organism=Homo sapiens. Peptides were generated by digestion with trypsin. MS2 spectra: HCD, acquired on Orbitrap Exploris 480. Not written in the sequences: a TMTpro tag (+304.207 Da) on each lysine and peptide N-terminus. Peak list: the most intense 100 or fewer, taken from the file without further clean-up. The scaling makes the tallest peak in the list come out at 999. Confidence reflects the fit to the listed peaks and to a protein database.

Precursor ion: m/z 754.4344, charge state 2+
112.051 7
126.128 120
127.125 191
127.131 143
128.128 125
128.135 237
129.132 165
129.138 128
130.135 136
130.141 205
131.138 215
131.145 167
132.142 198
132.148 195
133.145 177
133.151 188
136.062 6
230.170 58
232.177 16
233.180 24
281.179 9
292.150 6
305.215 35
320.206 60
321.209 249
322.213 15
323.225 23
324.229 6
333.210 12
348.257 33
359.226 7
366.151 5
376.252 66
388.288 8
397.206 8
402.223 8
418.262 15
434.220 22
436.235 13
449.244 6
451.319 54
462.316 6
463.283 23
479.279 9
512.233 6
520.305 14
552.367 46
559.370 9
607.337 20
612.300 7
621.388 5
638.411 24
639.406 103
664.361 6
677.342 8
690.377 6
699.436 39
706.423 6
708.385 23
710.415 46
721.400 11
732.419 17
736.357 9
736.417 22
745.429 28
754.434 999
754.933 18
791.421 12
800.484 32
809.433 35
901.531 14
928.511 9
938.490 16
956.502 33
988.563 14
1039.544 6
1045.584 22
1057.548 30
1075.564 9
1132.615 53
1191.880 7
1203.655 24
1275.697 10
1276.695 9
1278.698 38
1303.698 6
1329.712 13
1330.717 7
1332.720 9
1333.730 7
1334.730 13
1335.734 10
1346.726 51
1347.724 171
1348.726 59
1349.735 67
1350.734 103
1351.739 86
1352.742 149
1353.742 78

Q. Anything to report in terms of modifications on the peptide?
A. No modification to report.

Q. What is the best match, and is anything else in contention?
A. ASGSTTFTK
Certainty: high

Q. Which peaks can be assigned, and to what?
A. reporter ion 126.13; reporter ion 127.13; reporter ion 127.13; reporter ion 128.13; reporter ion 128.14; reporter ion 129.13; reporter ion 129.14; reporter ion 130.14; reporter ion 130.14; reporter ion 131.14; reporter ion 131.15; reporter ion 132.14; reporter ion 132.15; reporter ion 133.15; reporter ion 133.15; tag ion 305.22; a1 348.26; b1 376.25; y1 451.32; b2 463.28; b3 520.31; y2 552.37; b4 607.34; b5-H2O 690.38; y3 699.44; b5 708.39; prec-H2O^2 745.43; prec^2 754.43; prec^2 isotope 754.93; b6-H2O 791.42; y4 800.48; b6 809.43; y5 901.53; a7 928.51; b7-H2O 938.49; b7 956.50; y6 988.56; b8-H2O 1039.54; y7 1045.58; b8 1057.55; y8 1132.62

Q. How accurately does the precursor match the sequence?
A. With a calculated m/z of 754.4342, the error comes to +0.2 ppm.

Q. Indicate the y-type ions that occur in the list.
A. y1, y2, y3, y4, y5, y6, y7 and y8.

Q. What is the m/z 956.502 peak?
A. The ion b7 gives the peak at m/z 956.502; it corresponds to the first 7 residues (ASGSTTF), charge 1+.